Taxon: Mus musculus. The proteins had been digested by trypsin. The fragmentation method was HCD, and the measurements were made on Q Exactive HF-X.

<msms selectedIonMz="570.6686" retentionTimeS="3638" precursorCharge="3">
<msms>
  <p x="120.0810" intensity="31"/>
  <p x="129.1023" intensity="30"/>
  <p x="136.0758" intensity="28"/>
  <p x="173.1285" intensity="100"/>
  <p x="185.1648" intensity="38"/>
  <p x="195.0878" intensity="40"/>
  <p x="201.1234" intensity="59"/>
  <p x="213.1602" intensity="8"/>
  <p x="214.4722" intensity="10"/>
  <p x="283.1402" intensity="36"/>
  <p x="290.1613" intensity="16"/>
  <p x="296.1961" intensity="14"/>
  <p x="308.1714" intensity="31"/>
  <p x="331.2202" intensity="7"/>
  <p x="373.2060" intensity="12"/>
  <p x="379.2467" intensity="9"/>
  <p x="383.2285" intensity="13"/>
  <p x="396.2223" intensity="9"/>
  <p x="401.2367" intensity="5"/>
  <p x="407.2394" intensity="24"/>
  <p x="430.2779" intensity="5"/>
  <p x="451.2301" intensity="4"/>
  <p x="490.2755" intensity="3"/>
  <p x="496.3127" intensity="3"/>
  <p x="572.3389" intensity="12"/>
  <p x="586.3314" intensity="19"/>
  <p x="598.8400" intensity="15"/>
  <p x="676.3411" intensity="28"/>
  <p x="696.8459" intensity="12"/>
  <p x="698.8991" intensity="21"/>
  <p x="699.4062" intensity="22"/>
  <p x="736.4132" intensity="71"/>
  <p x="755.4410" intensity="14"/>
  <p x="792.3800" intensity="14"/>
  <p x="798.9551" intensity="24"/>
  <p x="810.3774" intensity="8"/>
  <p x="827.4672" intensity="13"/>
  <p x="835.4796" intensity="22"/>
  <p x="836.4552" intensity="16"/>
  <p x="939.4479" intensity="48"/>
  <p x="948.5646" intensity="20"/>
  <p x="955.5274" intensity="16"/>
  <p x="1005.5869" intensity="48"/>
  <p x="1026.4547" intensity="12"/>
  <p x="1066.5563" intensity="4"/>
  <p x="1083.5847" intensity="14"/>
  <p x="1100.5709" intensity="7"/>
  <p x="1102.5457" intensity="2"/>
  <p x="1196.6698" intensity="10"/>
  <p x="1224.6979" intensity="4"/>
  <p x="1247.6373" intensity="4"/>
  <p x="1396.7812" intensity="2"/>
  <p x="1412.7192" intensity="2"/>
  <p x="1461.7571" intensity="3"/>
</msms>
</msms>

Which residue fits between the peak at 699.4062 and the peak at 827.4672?
The gap comes to 128.0610. The residue that fits is glutamine (Q), residue mass 128.0586.

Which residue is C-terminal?
Lysine, i.e. K.

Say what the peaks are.
y1-H2O	129.1023
a2	173.1285
b2	201.1234
b3-H2O	296.1961
y3	373.2060
b4-H2O	383.2285
b4	401.2367
b5-H2O	496.3127
y5	586.3314
y10 2+	598.8400
y12 2+	698.8991
y6	699.4062
y13 2+	755.4410
y14 2+	798.9551
y7	827.4672
y8	955.5274
y9-NH3	1066.5563
y9	1083.5847
y10	1196.6698
y12	1396.7812

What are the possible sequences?
ISLSILQQQLGRPEK
Certainty: 99%

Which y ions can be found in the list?
y3, y5, y6, y7, y8, y9, y10, y12, y13 and y14.

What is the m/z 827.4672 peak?
Ion y7 is the peak at m/z 827.4672: the last 7 residues (QLGRPEK), charge 1+.

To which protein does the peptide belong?
General transcription factor IIIC, polypeptide 3 (Gtf3c3, Q3TMP1), residues 490 to 504.

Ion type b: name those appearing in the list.
b2 and b4.